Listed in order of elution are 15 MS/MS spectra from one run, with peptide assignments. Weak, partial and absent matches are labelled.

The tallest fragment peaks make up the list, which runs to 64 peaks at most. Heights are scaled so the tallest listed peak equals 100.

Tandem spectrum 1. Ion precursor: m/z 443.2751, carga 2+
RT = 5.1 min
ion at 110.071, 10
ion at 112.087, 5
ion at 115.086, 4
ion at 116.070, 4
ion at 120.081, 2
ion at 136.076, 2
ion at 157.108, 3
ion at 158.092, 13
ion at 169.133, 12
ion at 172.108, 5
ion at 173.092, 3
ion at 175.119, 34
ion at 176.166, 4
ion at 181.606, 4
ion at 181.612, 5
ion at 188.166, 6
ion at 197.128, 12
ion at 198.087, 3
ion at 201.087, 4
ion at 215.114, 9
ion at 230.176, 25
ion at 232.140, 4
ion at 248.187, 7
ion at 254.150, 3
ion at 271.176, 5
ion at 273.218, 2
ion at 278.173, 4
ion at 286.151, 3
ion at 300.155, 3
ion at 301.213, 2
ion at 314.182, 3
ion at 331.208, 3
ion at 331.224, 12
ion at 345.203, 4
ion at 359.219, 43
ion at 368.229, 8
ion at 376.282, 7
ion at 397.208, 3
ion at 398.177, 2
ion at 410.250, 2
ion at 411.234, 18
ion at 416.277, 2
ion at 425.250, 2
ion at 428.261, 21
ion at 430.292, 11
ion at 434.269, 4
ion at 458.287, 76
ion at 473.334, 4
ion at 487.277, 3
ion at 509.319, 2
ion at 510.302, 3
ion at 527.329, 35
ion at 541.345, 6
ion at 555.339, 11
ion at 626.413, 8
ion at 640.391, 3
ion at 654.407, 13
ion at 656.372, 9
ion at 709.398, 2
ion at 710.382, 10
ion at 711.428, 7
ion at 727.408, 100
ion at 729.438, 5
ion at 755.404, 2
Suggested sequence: unassigned
Neutral mass: 884.536 Da

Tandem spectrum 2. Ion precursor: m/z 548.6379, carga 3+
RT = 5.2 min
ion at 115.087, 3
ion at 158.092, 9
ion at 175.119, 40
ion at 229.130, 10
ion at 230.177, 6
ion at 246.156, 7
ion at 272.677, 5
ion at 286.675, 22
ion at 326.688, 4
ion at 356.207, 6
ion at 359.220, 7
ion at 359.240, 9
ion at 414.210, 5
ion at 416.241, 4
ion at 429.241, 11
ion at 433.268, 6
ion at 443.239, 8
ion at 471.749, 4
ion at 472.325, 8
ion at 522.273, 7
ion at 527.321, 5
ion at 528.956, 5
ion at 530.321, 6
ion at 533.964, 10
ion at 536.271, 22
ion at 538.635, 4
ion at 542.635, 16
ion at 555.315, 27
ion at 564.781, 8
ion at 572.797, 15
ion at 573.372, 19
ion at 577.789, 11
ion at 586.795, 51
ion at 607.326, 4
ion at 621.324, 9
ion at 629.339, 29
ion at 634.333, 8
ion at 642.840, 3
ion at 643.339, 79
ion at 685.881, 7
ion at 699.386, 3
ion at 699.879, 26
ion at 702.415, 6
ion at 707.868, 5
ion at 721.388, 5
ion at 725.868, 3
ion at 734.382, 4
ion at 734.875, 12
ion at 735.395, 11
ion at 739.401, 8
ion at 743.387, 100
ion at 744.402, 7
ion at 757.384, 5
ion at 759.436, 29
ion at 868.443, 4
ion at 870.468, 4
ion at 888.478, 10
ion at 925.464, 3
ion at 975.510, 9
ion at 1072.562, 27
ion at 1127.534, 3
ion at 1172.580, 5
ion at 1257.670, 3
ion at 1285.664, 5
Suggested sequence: (+229.16)-EGRPSEGETLIAR
ID confidence: 99%
Backbone bonds with an ion: 12 of 12
Species: Escherichia coli
Neutral mass: 1642.892 Da
What each peak is:
158.092,y1-NH3
175.119,y1
229.130,y2-NH3
246.156,y2
286.675,b3 2+
326.688,b4-NH3 2+
359.220,b1
359.240,y3
416.241,b2
443.239,b6 2+
471.749,b7 2+
472.325,y4
536.271,b8 2+
542.635,parent-H2O 3+
555.315,b3-NH3
573.372,y5
577.789,b9-H2O 2+
586.795,b9 2+
634.333,b10-H2O 2+
643.339,b10 2+
699.879,b11 2+
702.415,y6
735.395,b12 2+
739.401,b5-NH3
759.436,y7
868.443,b6-NH3
870.468,y8-H2O
888.478,y8
925.464,b7-NH3
975.510,y9
1072.562,y10
1172.580,b9
1257.670,a10
1285.664,b10

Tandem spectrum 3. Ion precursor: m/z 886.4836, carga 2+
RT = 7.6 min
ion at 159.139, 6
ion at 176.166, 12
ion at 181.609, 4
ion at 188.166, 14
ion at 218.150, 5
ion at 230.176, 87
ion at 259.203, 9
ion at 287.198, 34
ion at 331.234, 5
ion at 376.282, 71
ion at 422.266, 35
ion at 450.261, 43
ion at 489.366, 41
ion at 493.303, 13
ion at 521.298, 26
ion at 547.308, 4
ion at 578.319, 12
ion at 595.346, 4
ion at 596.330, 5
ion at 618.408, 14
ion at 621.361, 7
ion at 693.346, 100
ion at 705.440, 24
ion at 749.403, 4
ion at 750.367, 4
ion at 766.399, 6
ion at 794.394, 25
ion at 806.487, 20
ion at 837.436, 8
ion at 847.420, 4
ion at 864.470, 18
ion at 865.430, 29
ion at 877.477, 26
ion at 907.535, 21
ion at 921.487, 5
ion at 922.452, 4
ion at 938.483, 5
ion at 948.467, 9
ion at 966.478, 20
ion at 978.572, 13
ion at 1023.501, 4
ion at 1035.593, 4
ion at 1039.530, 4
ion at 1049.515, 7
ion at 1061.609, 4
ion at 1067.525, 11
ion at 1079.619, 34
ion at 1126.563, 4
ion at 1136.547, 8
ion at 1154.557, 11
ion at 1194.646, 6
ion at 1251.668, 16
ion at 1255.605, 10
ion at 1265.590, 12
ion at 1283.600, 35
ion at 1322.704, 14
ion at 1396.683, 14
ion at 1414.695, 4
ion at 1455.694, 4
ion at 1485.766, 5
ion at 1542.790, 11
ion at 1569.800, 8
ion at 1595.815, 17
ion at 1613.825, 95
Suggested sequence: (+229.16)-GYAGDTATTSEIK(+229.16)
ID confidence: 99%
Backbone bonds with an ion: 12 of 12
Species: Escherichia coli
Neutral mass: 1770.953 Da
What each peak is:
259.203,a1
287.198,b1
376.282,y1
422.266,a2
450.261,b2
489.366,y2
493.303,a3
521.298,b3
578.319,b4
618.408,y3
693.346,b5
705.440,y4
766.399,a6
794.394,b6
806.487,y5
837.436,a7
847.420,b7-H2O
865.430,b7
877.477,parent-H2O 2+
907.535,y6
938.483,a8
948.467,b8-H2O
966.478,b8
978.572,y7
1039.530,a9
1049.515,b9-H2O
1061.609,y8-H2O
1067.525,b9
1079.619,y8
1126.563,a10
1136.547,b10-H2O
1154.557,b10
1194.646,y9
1251.668,y10
1255.605,a11
1265.590,b11-H2O
1283.600,b11
1322.704,y11
1396.683,b12
1485.766,y12

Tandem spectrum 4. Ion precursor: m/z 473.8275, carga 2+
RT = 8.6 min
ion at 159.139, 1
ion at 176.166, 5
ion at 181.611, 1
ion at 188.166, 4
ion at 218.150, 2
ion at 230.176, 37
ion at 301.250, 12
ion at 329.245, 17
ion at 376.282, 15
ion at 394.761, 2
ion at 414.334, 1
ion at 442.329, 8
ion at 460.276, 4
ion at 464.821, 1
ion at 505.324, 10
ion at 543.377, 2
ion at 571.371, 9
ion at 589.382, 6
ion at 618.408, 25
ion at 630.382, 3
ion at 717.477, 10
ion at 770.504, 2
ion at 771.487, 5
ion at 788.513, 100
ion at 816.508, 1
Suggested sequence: not identified
Neutral mass: 945.640 Da

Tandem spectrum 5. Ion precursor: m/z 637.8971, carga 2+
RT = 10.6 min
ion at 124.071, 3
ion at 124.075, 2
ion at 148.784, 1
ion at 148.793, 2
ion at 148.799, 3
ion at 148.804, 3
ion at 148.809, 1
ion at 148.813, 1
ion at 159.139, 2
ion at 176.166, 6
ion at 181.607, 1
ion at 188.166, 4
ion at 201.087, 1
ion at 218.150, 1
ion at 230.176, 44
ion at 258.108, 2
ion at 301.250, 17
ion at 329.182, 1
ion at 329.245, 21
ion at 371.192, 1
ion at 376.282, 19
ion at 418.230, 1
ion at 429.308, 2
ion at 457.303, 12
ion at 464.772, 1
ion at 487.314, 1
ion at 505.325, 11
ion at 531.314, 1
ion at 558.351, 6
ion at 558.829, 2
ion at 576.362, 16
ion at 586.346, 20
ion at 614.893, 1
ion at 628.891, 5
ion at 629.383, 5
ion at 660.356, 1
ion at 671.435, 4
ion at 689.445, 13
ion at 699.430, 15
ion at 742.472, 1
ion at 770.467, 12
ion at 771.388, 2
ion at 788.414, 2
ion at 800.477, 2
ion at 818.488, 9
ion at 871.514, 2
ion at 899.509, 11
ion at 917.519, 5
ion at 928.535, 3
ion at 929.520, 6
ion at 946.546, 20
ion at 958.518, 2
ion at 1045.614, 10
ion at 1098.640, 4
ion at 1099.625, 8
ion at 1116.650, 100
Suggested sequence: (+229.16)-VQELAEK(+229.16)
ID confidence: 95%
Backbone bonds with an ion: 6 of 6
Species: Escherichia coli
Neutral mass: 1273.780 Da
What each peak is:
201.087,int(AE)
258.108,int(QE)
301.250,a1
329.245,b1
376.282,y1
429.308,a2
457.303,b2
464.772,y6-H2O 2+
487.314,y2-H2O
505.325,y2
558.351,a3
576.362,y3
586.346,b3
628.891,parent-H2O 2+
629.383,parent-NH3 2+
671.435,y4-H2O
689.445,y4
699.430,b4
742.472,a5
770.467,b5
800.477,y5-H2O
818.488,y5
871.514,a6
899.509,b6
928.535,y6-H2O
929.520,y6-NH3
946.546,y6

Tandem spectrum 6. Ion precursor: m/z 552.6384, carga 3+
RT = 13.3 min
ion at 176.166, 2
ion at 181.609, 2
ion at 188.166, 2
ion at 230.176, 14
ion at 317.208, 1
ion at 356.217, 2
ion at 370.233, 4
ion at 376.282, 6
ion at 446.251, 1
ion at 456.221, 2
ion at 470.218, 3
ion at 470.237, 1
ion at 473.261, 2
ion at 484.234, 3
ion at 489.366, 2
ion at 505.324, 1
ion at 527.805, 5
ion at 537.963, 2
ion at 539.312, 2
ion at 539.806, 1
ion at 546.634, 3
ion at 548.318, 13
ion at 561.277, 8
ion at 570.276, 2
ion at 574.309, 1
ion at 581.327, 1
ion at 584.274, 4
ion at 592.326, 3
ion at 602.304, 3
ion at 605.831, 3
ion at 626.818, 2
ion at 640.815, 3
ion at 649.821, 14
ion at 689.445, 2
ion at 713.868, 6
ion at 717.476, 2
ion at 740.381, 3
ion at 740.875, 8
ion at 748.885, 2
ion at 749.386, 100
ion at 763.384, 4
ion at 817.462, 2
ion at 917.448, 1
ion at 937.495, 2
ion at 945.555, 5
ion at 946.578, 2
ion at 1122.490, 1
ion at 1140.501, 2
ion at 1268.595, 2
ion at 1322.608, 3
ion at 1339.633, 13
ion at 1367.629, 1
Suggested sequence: not identified
Neutral mass: 1654.893 Da

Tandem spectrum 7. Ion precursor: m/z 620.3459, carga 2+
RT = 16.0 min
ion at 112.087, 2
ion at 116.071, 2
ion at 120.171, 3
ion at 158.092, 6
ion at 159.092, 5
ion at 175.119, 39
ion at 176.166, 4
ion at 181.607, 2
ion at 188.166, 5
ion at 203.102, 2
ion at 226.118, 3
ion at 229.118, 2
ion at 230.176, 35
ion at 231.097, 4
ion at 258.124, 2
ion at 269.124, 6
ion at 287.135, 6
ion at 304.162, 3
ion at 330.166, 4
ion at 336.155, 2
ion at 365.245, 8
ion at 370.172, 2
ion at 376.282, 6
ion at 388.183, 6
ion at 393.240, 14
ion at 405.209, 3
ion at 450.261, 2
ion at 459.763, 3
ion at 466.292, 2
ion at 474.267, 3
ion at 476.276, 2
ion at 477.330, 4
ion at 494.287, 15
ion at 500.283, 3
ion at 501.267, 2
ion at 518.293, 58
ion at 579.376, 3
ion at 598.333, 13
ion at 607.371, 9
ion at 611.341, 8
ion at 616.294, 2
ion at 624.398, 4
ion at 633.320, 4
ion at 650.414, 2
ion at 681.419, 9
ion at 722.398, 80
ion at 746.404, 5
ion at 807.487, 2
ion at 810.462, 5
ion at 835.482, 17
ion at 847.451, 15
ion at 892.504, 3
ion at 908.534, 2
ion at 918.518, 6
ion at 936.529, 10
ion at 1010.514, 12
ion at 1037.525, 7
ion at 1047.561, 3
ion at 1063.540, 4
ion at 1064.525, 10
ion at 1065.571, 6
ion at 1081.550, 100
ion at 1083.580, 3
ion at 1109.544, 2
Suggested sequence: (+229.16)-YTIDLTER
ID confidence: 99%
Backbone bonds with an ion: 7 of 7
Species: Escherichia coli
Neutral mass: 1238.677 Da
What each peak is:
112.087,imm. R-NH3
158.092,y1-NH3
175.119,y1
203.102,int(TE-CO)
229.118,int(ID)
231.097,int(TE)
287.135,y2-NH3
304.162,y2
330.166,int(TID)
365.245,a1
388.183,y3-NH3
393.240,b1
405.209,y3
466.292,a2
476.276,b2-H2O
494.287,b2
500.283,y4-H2O
501.267,y4-NH3
518.293,y4
579.376,a3
607.371,b3
611.341,parent-H2O 2+
616.294,y5-NH3
633.320,y5
722.398,b4
746.404,y6
807.487,a5
835.482,b5
847.451,y7
908.534,a6
918.518,b6-H2O
936.529,b6
1047.561,b7-H2O
1065.571,b7

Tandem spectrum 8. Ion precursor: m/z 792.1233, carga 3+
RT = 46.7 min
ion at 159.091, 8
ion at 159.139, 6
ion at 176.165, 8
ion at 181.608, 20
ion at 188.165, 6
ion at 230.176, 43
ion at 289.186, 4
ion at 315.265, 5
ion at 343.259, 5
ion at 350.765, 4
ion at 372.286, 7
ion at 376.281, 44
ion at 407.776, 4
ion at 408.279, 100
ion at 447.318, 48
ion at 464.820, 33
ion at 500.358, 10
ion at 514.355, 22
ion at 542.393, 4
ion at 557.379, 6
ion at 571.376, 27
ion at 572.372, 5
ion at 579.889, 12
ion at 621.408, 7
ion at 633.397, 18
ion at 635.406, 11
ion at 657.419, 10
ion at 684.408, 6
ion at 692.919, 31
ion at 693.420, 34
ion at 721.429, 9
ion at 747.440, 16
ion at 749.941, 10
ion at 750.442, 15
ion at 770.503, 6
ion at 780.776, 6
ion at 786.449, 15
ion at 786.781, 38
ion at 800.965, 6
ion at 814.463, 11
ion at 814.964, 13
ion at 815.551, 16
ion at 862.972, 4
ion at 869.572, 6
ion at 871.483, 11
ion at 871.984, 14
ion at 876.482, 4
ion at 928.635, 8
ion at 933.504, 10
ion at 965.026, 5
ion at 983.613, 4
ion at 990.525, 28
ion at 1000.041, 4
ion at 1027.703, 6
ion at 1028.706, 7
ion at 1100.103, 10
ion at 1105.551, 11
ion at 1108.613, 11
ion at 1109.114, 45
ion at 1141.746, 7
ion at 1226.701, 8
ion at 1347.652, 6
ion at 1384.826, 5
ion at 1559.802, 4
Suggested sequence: (+229.16)-LK(+229.16)DLVNQDGGENWAK(+229.16)
ID confidence: 99%
Backbone bonds with an ion: 14 of 14
Species: Escherichia coli
Neutral mass: 2373.348 Da
What each peak is:
159.091,imm. W
315.265,a1
343.259,b1
350.765,b2 2+
376.281,y1
408.279,b3 2+
447.318,y2
464.820,b4 2+
514.355,b5 2+
571.376,b6 2+
633.397,y3
635.406,b7 2+
684.408,b8-NH3 2+
692.919,b8 2+
693.420,b8 2+ iso1
721.429,b9 2+
747.440,y4
749.941,b10 2+
750.442,b10 2+ iso1
786.449,parent-NH3 3+
786.781,parent-NH3 3+ iso1
814.463,b11 2+
814.964,b11 2+ iso1
815.551,b3
862.972,b12-NH3 2+
871.483,b12 2+
871.984,b12 2+ iso1
876.482,y5
928.635,b4
933.504,y6
990.525,y7
1000.041,b14 2+
1027.703,b5
1028.706,b5 iso1
1105.551,y8
1141.746,b6
1347.652,y10
1384.826,b8
1559.802,y12

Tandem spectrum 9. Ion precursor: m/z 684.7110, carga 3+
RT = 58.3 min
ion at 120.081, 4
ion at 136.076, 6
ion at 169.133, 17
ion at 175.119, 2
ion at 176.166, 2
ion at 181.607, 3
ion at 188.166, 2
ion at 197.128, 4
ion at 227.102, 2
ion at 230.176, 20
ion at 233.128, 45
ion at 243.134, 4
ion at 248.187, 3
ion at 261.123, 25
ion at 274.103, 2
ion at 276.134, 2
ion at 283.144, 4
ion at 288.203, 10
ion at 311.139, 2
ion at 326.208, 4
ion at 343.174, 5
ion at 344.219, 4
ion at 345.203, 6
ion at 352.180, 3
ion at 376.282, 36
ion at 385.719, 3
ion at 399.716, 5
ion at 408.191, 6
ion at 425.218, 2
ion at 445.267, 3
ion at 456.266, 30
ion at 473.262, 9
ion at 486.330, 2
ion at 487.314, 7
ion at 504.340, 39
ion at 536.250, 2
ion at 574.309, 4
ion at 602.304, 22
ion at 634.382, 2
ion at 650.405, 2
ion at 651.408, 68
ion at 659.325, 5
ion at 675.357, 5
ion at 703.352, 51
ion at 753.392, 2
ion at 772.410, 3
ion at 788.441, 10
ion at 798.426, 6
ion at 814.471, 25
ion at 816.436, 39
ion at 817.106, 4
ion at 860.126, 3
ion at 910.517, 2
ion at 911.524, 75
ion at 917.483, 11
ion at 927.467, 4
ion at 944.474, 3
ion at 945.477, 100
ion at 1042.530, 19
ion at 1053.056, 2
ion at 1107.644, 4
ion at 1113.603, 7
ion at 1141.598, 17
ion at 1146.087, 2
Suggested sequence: (+229.16)-NEETLEPVPYFQK(+229.16)
ID confidence: 99%
Backbone bonds with an ion: 12 of 12
Species: Escherichia coli
Neutral mass: 2051.111 Da
What each peak is:
120.081,imm. F
136.076,imm. Y
169.133,int(PV-CO)
197.128,int(PV)
227.102,int(EP)
233.128,int(PY-CO)
243.134,int(LE)
261.123,int(PY)
276.134,int(FQ)
283.144,int(YF-CO)
311.139,int(YF)
326.208,y3 2+
344.219,b1
376.282,y1
408.191,int(PYF)
445.267,a2
456.266,y5 2+
473.262,b2
486.330,y2-H2O
487.314,y2-NH3
504.340,y2
536.250,int(PYFQ)
574.309,a3
602.304,b3
634.382,y3-NH3
651.408,y3
675.357,a4
703.352,b4
788.441,a5
798.426,b5-H2O
814.471,y4
816.436,b5
911.524,y5
917.483,a6
927.467,b6-H2O
945.477,b6
1042.530,b7
1107.644,y7
1113.603,a8
1141.598,b8

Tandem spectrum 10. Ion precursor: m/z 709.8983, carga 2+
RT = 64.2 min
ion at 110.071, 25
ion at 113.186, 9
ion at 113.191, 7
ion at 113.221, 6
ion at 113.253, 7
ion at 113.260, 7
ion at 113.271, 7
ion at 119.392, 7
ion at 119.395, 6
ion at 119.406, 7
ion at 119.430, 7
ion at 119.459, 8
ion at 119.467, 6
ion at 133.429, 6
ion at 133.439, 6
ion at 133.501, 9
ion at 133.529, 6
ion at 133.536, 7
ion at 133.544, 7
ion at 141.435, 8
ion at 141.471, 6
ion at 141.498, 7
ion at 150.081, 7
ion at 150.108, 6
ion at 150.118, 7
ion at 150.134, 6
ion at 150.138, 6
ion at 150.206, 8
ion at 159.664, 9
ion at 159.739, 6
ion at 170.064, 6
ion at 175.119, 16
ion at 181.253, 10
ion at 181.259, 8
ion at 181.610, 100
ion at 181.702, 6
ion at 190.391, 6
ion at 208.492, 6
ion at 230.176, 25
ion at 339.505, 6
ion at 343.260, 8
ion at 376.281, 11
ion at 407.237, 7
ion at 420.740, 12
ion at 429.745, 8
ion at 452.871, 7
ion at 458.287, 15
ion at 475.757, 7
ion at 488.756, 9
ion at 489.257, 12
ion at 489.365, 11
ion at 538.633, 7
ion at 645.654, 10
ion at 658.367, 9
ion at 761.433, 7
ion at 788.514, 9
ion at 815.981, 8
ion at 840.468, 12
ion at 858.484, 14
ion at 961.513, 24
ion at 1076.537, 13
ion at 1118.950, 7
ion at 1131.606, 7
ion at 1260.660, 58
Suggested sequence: (+229.16)-IDAELSMAALR
ID confidence: 75%
Neutral mass: 1417.782 Da
What each peak is:
175.119,y1
343.260,b1
458.287,b2
658.367,b4
761.433,y7
840.468,b6-H2O
858.484,b6
961.513,y9
1076.537,y10
1131.606,b9

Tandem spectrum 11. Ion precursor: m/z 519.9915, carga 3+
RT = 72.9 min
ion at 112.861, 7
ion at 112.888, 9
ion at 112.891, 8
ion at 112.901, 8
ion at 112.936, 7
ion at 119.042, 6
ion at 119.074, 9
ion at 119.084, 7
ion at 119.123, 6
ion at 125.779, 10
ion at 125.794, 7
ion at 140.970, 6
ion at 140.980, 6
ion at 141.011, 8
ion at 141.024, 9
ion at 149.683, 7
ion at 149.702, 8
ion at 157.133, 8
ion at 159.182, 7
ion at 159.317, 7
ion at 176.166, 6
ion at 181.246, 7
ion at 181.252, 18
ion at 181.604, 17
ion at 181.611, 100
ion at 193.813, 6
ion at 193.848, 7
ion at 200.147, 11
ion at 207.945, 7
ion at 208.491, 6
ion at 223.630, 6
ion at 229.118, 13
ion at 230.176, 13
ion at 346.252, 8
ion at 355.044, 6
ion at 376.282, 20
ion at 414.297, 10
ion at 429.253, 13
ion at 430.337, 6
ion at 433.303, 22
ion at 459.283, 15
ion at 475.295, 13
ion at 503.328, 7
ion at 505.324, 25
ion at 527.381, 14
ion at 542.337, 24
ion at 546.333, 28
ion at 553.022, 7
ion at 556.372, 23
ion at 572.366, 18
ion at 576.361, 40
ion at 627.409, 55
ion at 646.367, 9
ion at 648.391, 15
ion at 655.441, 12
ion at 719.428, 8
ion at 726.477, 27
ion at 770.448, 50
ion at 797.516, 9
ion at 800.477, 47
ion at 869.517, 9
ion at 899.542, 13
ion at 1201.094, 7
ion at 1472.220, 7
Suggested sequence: (+229.16)-ALLQALASQGK(+229.16)
ID confidence: 90%
Backbone bonds with an ion: 8 of 10
Species: Escherichia coli
Neutral mass: 1556.953 Da
What each peak is:
376.282,y1
414.297,b2
433.303,y2
527.381,b3
648.391,y4
655.441,b4
719.428,y5
726.477,b5

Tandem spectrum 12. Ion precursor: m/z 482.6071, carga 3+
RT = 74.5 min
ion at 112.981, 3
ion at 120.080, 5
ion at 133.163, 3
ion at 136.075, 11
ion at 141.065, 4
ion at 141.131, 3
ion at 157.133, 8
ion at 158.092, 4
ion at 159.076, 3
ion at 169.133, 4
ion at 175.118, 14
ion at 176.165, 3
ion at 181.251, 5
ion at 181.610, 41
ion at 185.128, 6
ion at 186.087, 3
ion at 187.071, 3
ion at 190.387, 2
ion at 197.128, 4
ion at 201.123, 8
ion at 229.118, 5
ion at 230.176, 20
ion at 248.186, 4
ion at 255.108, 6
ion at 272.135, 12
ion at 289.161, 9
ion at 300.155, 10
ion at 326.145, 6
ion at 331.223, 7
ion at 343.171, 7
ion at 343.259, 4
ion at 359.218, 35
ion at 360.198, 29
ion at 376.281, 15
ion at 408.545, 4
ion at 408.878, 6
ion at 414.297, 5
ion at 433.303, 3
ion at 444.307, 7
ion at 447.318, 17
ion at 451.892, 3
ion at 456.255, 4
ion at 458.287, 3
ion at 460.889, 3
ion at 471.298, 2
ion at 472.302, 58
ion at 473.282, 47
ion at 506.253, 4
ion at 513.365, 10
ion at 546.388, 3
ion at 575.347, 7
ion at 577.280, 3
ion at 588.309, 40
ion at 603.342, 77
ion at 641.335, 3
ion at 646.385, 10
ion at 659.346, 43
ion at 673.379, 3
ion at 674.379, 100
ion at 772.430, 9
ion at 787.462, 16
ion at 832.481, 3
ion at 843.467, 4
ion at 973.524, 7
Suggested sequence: (+229.16)-EIMALADLANR
ID confidence: 99%
Backbone bonds with an ion: 8 of 10
Species: Escherichia coli
Neutral mass: 1444.799 Da
What each peak is:
157.133,int(AL-CO)
158.092,y1-NH3
159.076,int(AD-CO)
175.118,y1
185.128,int(AL)
186.087,int(AN)
187.071,int(AD)
201.123,int(DL-CO)
229.118,int(DL)
272.135,y2-NH3
289.161,y2
300.155,int(LAD)
343.171,y3-NH3
360.198,y3
456.255,y4-NH3
473.282,y4
575.347,a3
588.309,y5
603.342,b3
641.335,y6-H2O
659.346,y6
674.379,b4
772.430,y7
787.462,b5
843.467,y8
973.524,b7

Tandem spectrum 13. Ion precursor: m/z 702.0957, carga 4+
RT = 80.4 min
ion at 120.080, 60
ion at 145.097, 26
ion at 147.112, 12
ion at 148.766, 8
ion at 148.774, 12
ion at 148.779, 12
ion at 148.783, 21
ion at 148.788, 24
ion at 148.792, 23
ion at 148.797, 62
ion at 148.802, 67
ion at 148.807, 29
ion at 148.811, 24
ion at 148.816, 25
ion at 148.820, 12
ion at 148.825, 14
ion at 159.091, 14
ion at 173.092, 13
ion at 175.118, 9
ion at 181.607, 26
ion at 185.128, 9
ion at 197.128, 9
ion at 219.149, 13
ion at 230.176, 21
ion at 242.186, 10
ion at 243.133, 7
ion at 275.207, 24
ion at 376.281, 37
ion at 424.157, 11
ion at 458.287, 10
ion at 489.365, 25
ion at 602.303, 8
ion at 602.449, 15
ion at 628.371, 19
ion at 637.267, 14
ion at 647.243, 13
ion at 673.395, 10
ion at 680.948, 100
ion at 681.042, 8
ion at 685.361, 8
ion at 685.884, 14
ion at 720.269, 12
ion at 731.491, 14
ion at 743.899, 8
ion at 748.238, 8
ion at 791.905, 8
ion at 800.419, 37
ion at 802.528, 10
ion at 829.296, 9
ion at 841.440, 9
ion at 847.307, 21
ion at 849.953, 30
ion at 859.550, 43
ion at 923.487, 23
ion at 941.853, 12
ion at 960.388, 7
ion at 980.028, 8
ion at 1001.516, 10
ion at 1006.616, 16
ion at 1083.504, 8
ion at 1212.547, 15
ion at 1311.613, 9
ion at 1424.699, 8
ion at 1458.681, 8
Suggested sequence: unidentified
Neutral mass: 2804.354 Da

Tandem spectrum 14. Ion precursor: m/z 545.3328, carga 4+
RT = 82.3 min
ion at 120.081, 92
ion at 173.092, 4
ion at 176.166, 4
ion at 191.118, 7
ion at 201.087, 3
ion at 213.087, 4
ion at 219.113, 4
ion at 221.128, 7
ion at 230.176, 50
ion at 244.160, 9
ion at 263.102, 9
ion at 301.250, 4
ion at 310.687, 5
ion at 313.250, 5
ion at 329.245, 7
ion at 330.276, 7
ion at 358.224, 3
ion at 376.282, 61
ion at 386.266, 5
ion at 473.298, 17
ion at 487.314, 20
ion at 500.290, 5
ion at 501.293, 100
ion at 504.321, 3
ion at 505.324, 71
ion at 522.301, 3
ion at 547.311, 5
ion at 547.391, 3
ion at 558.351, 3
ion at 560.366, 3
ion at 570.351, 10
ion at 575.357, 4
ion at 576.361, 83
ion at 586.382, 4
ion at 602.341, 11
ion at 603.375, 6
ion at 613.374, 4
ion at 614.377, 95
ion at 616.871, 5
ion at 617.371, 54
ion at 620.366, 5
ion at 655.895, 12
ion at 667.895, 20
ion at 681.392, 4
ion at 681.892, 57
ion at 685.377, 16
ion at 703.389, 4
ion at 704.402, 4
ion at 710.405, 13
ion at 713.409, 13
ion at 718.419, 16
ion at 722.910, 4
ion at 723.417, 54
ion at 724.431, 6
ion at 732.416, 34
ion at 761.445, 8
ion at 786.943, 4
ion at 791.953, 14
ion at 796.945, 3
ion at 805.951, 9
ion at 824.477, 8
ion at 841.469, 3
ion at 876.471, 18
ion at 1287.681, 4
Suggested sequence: no confident match
Neutral mass: 2177.302 Da

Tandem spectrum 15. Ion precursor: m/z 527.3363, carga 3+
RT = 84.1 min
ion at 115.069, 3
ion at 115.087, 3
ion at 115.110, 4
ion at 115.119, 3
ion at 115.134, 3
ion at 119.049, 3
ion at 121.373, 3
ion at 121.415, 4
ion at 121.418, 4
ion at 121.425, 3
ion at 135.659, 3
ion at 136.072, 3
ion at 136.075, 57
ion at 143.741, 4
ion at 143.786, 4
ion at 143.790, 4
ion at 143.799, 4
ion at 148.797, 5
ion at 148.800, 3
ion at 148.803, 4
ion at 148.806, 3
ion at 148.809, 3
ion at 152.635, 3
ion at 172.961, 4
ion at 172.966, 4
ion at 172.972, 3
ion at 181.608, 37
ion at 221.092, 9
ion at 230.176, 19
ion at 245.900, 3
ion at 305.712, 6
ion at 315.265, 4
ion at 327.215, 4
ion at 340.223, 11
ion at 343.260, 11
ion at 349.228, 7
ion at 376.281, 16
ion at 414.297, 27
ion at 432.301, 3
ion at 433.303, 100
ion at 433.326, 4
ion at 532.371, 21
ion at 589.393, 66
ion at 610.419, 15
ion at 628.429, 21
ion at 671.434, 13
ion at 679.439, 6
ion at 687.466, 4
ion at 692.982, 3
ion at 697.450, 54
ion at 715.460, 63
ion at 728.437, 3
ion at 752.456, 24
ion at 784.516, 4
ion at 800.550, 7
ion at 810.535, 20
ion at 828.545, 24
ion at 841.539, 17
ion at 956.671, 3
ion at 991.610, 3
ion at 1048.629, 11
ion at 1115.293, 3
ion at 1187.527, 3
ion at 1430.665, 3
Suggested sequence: not identified
Neutral mass: 1578.987 Da

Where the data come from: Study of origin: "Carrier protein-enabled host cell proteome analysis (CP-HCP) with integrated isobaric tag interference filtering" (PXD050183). The sample was sourced from Escherichia coli. The sample: strain: DH5-alpha; material: cell lysate digest; medium: LB broth. Protein cleavage by trypsin. These are HCD spectra acquired on Orbitrap Fusion.